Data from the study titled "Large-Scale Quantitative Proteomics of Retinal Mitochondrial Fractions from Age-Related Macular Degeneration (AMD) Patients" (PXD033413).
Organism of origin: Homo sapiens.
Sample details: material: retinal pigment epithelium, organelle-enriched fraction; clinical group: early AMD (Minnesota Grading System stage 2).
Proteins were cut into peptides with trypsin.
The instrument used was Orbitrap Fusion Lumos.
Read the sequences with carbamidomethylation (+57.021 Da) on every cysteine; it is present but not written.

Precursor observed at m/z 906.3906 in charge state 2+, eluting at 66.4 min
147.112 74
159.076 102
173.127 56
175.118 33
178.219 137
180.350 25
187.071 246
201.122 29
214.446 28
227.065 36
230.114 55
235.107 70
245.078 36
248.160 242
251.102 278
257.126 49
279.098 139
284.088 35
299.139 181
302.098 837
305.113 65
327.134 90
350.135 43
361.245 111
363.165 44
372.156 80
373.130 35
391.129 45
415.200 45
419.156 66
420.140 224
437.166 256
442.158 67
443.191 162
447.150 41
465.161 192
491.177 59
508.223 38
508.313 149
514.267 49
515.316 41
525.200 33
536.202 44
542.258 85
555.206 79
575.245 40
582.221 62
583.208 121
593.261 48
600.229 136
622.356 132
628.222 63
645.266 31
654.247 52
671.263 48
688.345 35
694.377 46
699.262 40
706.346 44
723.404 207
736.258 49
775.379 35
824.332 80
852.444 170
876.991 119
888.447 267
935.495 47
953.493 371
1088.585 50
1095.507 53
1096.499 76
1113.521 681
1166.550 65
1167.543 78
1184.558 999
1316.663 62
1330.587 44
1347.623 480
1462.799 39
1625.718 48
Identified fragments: y1 = 147.112, y2 = 248.160, y3 = 361.245, y4 = 508.313, y5 = 622.356, y6 = 723.404, y7 = 852.444, y8 = 953.493, y9 = 1113.521, y10 = 1184.558, y11 = 1347.623, y13 = 1625.718, b2 = 187.071, b3 = 302.098, b4 = 465.161, b5 = 628.222, b6 = 699.262, y9-H2O = 1095.507, y9-NH3 = 1096.499, y10-H2O = 1166.550, y10-NH3 = 1167.543, y11-NH3 = 1330.587, b3-H2O = 284.088, b4-H2O = 447.150, a2 = 159.076, a4 = 437.166, a5 = 600.229, a6 = 671.263, ED-H2O internal = 227.065, YA internal = 235.107, ED internal = 245.078, DY-CO internal = 251.102, DY internal = 279.098, YY-CO internal = 299.139, YY internal = 327.134, TNF internal = 363.165, CTE internal = 391.129, DYY internal = 442.158
Putative peptide: GEDYYACTETNFITK
Match probability: 99%
Molecular formula: C79H114N18O29S; Explained intensity: 71%; Backbone bonds with an ion: 13 of 14; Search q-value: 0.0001; Protein: Retinoid isomerohydrolase (RPE65, Q16518); Taxon: Homo sapiens; Stretches of unproven order: G1-E2